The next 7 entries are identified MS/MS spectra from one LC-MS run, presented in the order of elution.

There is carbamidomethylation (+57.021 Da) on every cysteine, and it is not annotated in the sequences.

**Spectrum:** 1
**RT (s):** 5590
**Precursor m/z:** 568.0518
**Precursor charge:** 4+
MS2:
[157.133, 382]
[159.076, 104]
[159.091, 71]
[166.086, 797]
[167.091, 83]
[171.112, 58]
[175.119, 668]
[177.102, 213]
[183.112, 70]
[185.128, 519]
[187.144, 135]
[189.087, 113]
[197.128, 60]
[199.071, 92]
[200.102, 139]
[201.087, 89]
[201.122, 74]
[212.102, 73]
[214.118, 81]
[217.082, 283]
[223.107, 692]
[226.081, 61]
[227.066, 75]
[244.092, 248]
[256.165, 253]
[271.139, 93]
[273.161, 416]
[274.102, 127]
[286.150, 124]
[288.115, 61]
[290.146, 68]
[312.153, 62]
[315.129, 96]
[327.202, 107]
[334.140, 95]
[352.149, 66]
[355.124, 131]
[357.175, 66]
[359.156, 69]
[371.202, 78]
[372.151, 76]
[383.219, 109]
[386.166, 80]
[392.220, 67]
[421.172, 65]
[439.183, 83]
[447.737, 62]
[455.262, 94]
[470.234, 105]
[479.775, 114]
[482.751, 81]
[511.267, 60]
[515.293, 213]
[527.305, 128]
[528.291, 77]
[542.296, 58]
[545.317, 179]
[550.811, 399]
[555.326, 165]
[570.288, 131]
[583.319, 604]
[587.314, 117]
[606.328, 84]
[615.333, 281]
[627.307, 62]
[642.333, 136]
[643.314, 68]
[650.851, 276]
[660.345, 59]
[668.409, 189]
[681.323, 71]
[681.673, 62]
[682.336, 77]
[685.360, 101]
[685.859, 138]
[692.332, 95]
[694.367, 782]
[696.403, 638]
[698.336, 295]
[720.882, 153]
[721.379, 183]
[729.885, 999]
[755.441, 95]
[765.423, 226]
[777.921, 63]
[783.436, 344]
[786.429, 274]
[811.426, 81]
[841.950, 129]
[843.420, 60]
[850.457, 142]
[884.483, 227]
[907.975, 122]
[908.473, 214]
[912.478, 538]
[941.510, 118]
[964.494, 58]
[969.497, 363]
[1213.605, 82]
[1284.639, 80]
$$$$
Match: LAAAQDQIASAEAAAVKDVRDR (prob. 99%)
Molecular formula: C94H161N31O34; Monoisotopic mass: 2268.1822 Da; Mass error: -1.8 ppm; Residues the ladder does not order: L1-A2, A15-K17
Peaks accounted for:
m/z 157.133: a2
m/z 159.076: int. AS
m/z 171.112: int. AV
m/z 175.119: y1
m/z 185.128: b2
m/z 200.102: int. AQ
m/z 201.087: int. AE
m/z 214.118: int. AAA
m/z 244.092: int. QD
m/z 256.165: b3
m/z 271.139: int. AAQ
m/z 273.161: y4^2+
m/z 290.146: y2
m/z 315.129: int. AQD
m/z 327.202: b4
m/z 357.175: int. DQI
m/z 359.156: int. ASAE
m/z 371.202: int. DVR
m/z 372.151: int. QDQ
m/z 386.166: int. AAQD
m/z 455.262: b5
m/z 479.775: y8^2+
m/z 515.293: y9^2+
m/z 527.305: y4-18
m/z 528.291: y4-17
m/z 542.296: y10-17^2+
m/z 545.317: y4
m/z 550.811: y10^2+
m/z 570.288: b6
m/z 606.328: y11-18^2+
m/z 615.333: y11^2+
m/z 642.333: y5-18
m/z 643.314: y5-17
m/z 650.851: y12^2+
m/z 660.345: y5
m/z 681.323: b7-17
m/z 685.360: y13-18^2+
m/z 685.859: y13-17^2+
m/z 694.367: y13^2+
m/z 720.882: y14-18^2+
m/z 721.379: y14-17^2+
m/z 729.885: y14^2+
m/z 777.921: y15-17^2+
m/z 786.429: y15^2+
m/z 811.426: b8
m/z 841.950: y16-17^2+
m/z 850.457: y16^2+
m/z 907.975: y17^2+
m/z 908.473: y17^2+ isotope
m/z 912.478: b19^2+
m/z 941.510: y8-17
m/z 969.497: b10
Likely interfering peptide: REPSILSEGF (2+, m/z 567.79): y1 166.086, y2 223.107, b2 286.150, y3 352.149, y4 439.183, b4 470.234, b5 583.319, b6 696.403, b7 783.436

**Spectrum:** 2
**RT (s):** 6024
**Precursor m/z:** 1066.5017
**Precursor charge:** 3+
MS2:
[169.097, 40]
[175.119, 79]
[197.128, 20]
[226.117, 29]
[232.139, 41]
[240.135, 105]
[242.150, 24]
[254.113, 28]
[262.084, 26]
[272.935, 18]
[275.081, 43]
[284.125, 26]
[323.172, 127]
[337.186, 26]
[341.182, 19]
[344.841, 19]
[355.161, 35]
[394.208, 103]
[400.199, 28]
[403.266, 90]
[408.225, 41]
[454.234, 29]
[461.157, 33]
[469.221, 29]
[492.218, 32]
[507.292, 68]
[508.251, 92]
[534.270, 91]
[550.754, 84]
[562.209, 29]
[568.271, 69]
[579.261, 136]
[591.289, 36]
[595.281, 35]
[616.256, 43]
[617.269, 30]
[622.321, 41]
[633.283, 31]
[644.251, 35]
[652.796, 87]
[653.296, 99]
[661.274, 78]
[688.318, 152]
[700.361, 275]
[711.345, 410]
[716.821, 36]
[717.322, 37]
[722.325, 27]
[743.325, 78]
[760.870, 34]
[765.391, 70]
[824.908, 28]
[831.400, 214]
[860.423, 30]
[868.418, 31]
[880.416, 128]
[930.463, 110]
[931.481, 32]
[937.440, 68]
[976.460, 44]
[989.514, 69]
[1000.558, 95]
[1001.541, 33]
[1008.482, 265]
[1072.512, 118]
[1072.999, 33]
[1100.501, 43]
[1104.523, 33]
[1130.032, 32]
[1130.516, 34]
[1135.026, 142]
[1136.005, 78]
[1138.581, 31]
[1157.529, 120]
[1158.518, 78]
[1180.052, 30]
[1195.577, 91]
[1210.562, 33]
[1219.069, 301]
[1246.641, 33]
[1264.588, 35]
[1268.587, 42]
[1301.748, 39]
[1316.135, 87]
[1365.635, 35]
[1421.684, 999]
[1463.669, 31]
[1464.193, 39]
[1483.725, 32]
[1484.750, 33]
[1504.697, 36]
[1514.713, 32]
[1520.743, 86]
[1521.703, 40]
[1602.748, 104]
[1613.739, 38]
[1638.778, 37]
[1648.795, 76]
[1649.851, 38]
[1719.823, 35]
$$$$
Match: SSPPQANSAVDGYGFAGAVPEGAHVMPLEEGR (prob. 99%)
Molecular formula: C138H209N39O47S; Monoisotopic mass: 3196.4884 Da; Mass error: -1.6 ppm; Residues the ladder does not order: P4-A6, N7-V10, G12-F15, G17-A18, P20-E21, P27-E30
Peaks accounted for:
m/z 175.119: y1
m/z 232.139: y2
m/z 254.113: b3-18
m/z 284.125: int. PEG
m/z 323.172: int. PPQ
m/z 355.161: int. PEGA
m/z 394.208: int. PPQA
m/z 492.218: int. PEGAH
m/z 508.251: int. PPQAN
m/z 534.270: y9^2+
m/z 568.271: b6
m/z 591.289: int. PEGAHV
m/z 595.281: int. PPQANS
m/z 700.361: y6
m/z 711.345: y13^2+
m/z 760.870: y14^2+
m/z 824.908: y16^2+
m/z 831.400: y7
m/z 860.423: y17^2+
m/z 930.463: y8
m/z 1008.482: y30^3+
m/z 1072.512: y21^2+
m/z 1130.032: y22^2+
m/z 1138.581: y10
m/z 1195.577: y11
m/z 1421.684: y13
m/z 1463.669: y29^2+
m/z 1520.743: y14
m/z 1648.795: y16
m/z 1719.823: y17

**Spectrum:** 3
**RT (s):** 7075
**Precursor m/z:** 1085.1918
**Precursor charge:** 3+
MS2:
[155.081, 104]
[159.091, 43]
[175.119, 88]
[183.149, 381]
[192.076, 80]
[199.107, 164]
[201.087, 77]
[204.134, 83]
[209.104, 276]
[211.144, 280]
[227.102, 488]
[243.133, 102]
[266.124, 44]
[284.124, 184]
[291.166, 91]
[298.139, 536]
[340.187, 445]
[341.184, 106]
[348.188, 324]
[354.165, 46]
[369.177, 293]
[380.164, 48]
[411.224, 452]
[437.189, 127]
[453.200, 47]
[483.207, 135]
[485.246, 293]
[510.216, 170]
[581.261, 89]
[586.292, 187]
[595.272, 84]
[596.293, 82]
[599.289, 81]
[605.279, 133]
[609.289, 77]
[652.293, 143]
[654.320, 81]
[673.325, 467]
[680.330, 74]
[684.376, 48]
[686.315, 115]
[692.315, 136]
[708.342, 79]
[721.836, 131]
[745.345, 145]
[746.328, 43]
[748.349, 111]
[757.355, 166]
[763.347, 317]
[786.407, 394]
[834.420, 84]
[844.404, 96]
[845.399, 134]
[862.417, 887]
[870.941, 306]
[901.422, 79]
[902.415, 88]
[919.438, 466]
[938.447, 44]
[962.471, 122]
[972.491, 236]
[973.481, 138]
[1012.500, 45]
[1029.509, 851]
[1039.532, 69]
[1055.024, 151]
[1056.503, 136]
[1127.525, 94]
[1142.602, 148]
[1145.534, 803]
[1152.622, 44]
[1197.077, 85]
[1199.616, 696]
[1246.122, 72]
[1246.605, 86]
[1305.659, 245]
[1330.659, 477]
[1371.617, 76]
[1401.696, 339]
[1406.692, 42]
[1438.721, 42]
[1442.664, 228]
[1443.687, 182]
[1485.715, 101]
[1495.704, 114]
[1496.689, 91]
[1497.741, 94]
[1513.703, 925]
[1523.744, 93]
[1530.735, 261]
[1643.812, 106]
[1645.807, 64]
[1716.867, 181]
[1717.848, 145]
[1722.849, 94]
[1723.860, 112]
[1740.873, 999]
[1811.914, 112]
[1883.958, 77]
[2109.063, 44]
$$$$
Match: AHGNGPASAVGPEPEAAPIEAMGLGWLSTHGSGK (prob. 99%)
Molecular formula: C141H217N41O46S; Monoisotopic mass: 3252.5622 Da; Mass error: -2.7 ppm; Residues the ladder does not order: A1-H2, P6-A7, P12-E13, P14-E15, G33-K34
Peaks accounted for:
m/z 155.081: int. GP
m/z 159.091: imm(W)
m/z 183.149: int. PI-28
m/z 199.107: int. PE-28
m/z 201.087: int. EA
m/z 204.134: y2
m/z 209.104: b2
m/z 211.144: int. PI
m/z 227.102: int. PE
m/z 243.133: int. IE
m/z 266.124: b3
m/z 284.124: int. GPE
m/z 291.166: y3
m/z 298.139: int. PEA
m/z 340.187: int. PIE
m/z 348.188: y4
m/z 369.177: int. PEAA
m/z 380.164: b4
m/z 411.224: int. APIE
m/z 437.189: b5
m/z 453.200: int. PEPE
m/z 485.246: y5
m/z 586.292: y6
m/z 595.272: int. PEPEAA
m/z 599.289: int. PIEAMG
m/z 605.279: b7
m/z 673.325: y7
m/z 686.315: b15^2+
m/z 692.315: b8
m/z 721.836: b16^2+
m/z 745.345: b9-18
m/z 746.328: b9-17
m/z 748.349: b17-18^2+
m/z 757.355: b17^2+
m/z 763.347: b9
m/z 786.407: y8
m/z 834.420: a10
m/z 844.404: b10-18
m/z 845.399: b10-17
m/z 862.417: b10
m/z 870.941: y17^2+
m/z 901.422: b11-18
m/z 902.415: b11-17
m/z 919.438: b11
m/z 962.471: b21^2+
m/z 972.491: y9
m/z 1029.509: y10
m/z 1055.024: y21^2+
m/z 1056.503: b23^2+
m/z 1127.525: b13-18
m/z 1142.602: y11
m/z 1145.534: b13
m/z 1199.616: y12
m/z 1246.122: y25^2+
m/z 1330.659: y13
m/z 1371.617: b15
m/z 1401.696: y14
m/z 1442.664: b16
m/z 1485.715: y31-18^2+
m/z 1495.704: b17-18
m/z 1496.689: b17-17
m/z 1513.703: b17
m/z 1530.735: y15
m/z 1643.812: y16
m/z 1722.849: y17-18
m/z 1723.860: y17-18 isotope
m/z 1740.873: y17
m/z 1811.914: y18
m/z 2109.063: y21

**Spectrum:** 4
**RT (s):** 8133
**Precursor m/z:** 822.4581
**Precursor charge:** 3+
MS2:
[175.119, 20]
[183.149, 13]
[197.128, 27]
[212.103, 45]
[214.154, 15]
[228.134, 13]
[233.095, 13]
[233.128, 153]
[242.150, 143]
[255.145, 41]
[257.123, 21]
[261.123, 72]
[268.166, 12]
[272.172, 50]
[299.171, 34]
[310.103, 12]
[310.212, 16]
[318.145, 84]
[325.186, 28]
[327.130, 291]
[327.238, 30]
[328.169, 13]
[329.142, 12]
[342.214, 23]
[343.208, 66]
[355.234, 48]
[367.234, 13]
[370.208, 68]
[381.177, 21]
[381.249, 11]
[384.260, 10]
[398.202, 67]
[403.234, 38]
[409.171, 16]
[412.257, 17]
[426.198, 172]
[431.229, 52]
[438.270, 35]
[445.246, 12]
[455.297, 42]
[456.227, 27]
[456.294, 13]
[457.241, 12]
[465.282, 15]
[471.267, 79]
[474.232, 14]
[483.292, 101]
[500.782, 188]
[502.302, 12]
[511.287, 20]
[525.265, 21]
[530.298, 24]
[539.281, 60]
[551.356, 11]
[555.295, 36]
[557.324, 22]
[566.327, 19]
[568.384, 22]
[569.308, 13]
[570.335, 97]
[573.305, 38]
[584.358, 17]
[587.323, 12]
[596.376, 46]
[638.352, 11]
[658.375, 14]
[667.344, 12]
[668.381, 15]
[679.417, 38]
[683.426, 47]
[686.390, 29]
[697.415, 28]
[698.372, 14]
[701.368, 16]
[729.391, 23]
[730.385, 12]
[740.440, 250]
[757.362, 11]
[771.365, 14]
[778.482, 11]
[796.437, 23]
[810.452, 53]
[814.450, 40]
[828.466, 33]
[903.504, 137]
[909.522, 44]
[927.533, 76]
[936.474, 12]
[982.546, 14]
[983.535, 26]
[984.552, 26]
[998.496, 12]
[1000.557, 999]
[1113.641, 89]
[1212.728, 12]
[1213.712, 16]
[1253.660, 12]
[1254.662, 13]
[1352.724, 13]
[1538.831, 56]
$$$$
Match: GAIIGALTMVPNDVIPYGLVQAPR (prob. 99%)
Molecular formula: C112H185N29O31S; Monoisotopic mass: 2464.3512 Da; Mass error: +0.5 ppm; Residues the ladder does not order: G1-I3, T8-M9, P11-D13
Peaks accounted for:
m/z 175.119: y1
m/z 197.128: int. VP
m/z 212.103: int. PN
m/z 214.154: a3
m/z 228.134: int. VQ
m/z 233.095: int. TM
m/z 233.128: int. PY-28
m/z 242.150: b3
m/z 255.145: y2-17
m/z 261.123: int. PY
m/z 272.172: y2
m/z 299.171: int. VQA
m/z 310.212: int. VIP
m/z 318.145: int. PYG
m/z 327.130: int. PND
m/z 327.238: a4
m/z 328.169: int. MVP
m/z 342.214: y6^2+
m/z 343.208: y3
m/z 355.234: b4
m/z 384.260: a5
m/z 412.257: b5
m/z 426.198: int. VPND
m/z 431.229: int. IPYG
m/z 445.246: int. LTMV
m/z 455.297: a6
m/z 465.282: b6-18
m/z 471.267: y4
m/z 483.292: b6
m/z 500.782: y9^2+
m/z 530.298: int. PYGLV
m/z 539.281: int. PNDVI
m/z 557.324: y10^2+
m/z 568.384: a7
m/z 570.335: y5
m/z 596.376: b7
m/z 679.417: b8-18
m/z 683.426: y6
m/z 740.440: y7
m/z 810.452: b9-18
m/z 828.466: b9
m/z 903.504: y8
m/z 909.522: b10-18
m/z 927.533: b10
m/z 983.535: y9-17
m/z 1000.557: y9
m/z 1113.641: y10
m/z 1253.660: b13
m/z 1254.662: b13 isotope
m/z 1352.724: b14
m/z 1538.831: y14

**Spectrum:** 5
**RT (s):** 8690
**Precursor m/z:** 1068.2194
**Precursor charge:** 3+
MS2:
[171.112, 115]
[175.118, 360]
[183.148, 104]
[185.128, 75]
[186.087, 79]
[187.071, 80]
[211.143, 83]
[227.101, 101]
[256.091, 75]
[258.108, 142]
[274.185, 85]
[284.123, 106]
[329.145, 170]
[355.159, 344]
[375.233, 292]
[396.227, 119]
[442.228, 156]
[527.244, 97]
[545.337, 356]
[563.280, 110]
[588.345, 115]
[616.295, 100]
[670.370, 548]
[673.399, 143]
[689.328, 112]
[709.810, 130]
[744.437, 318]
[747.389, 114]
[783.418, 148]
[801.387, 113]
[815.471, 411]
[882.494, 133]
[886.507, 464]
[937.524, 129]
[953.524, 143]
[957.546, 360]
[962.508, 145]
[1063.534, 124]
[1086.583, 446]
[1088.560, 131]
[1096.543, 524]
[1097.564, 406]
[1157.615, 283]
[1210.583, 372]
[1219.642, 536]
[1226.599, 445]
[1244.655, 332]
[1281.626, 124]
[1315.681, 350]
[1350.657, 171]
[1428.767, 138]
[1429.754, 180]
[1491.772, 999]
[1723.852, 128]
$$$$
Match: DAAALLDLVAGPEAGSFIPLANPVTSYSDSIK (prob. 90%)
Molecular formula: C144H228N34O48; Monoisotopic mass: 3201.6445 Da; Mass error: -2.5 ppm; Residues the ladder does not order: D1-A2, L6-L8, G11-I18, P19-L20, P23-K32
Peaks accounted for:
m/z 187.071: b2
m/z 258.108: b3
m/z 284.123: int. GPE
m/z 329.145: b4
m/z 355.159: int. AGPE
m/z 442.228: b5
m/z 783.418: b8
m/z 882.494: b9
m/z 953.524: b10
m/z 1088.560: y21-17^2+
m/z 1096.543: y10
m/z 1210.583: y11
m/z 1281.626: y12
m/z 1315.681: y26-18^2+
m/z 1428.767: y28-18^2+
m/z 1491.772: y14

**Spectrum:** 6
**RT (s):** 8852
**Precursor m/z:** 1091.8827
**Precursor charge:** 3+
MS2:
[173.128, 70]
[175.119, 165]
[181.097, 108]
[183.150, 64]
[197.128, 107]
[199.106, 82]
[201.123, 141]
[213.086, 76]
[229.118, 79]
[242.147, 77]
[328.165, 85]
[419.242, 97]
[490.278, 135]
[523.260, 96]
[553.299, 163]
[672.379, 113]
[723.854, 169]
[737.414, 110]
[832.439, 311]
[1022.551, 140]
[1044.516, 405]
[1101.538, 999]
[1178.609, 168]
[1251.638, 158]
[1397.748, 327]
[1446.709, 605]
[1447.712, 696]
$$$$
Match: GALDPLGLGDITITEVFDPTFGPDENVAMIR (prob. 90%)
Molecular formula: C146H229N35O48S; Monoisotopic mass: 3272.6275 Da; Mass error: -0.4 ppm; Residues the ladder does not order: G1-L3, D4-L8, G9-I11, T12-D18, P19-F21, P23-D24, E25-V27, M29-I30
Peaks accounted for:
m/z 175.119: y1
m/z 181.097: int. PT-18
m/z 199.106: int. PT
m/z 201.123: int. LD-28
m/z 213.086: int. DP
m/z 229.118: int. LD
m/z 242.147: b3
m/z 419.242: y3
m/z 490.278: y4
m/z 553.299: int. PLGLGD
m/z 723.854: y13^2+
m/z 737.414: b8
m/z 832.439: y7
m/z 1022.551: b11
m/z 1044.516: y9
m/z 1101.538: y10
m/z 1446.709: y13
m/z 1447.712: y13 isotope

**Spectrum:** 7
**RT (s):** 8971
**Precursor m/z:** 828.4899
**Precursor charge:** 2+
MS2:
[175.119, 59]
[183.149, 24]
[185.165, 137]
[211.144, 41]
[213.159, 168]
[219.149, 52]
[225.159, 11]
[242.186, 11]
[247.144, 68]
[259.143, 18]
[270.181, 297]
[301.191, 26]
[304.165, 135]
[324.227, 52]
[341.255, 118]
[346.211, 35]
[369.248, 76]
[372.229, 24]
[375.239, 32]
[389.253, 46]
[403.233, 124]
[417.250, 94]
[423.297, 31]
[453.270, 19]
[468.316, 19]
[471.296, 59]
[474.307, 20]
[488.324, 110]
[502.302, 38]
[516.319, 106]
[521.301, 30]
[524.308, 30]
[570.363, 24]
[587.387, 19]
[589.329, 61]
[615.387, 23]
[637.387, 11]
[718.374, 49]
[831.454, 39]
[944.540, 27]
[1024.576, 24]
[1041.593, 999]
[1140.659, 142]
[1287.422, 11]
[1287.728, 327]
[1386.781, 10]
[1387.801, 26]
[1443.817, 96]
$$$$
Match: VLGVFVPLIEALTER (prob. 99%)
Molecular formula: C78H130N18O21; Monoisotopic mass: 1654.9658 Da; Mass error: -0.3 ppm; Residues the ladder does not order: V1-L2, A11-T13
Peaks accounted for:
m/z 175.119: y1
m/z 183.149: int. PL-28
m/z 185.165: a2
m/z 211.144: int. PL
m/z 213.159: b2
m/z 219.149: int. VF-28
m/z 242.186: a3
m/z 247.144: int. VF
m/z 270.181: b3
m/z 304.165: y2
m/z 324.227: int. PLI
m/z 341.255: a4
m/z 346.211: int. VFV
m/z 369.248: b4
m/z 403.233: int. GVFV
m/z 417.250: int. LGVF
m/z 423.297: int. VPLI
m/z 453.270: int. PLIE
m/z 488.324: a5
m/z 516.319: b5
m/z 521.301: y9^2+
m/z 524.308: int. PLIEA
m/z 587.387: a6
m/z 589.329: y5
m/z 615.387: b6
m/z 637.387: int. PLIEAL
m/z 718.374: y6
m/z 831.454: y7
m/z 944.540: y8
m/z 1024.576: y9-17
m/z 1041.593: y9
m/z 1140.659: y10
m/z 1287.728: y11
m/z 1443.817: y13

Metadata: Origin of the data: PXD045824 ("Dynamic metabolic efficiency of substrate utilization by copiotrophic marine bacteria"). Species in the dataset: Alteromonas macleodii and Ruegeria pomeroyi DSS-3. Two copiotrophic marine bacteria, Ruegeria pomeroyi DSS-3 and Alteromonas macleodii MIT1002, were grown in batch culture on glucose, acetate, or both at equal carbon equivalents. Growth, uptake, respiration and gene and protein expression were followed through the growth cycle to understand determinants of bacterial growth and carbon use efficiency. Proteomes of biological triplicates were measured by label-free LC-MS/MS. Sample details: strain: DSS-3; material: cells; medium: acetate. The proteins had been digested by trypsin. Run on Orbitrap Fusion.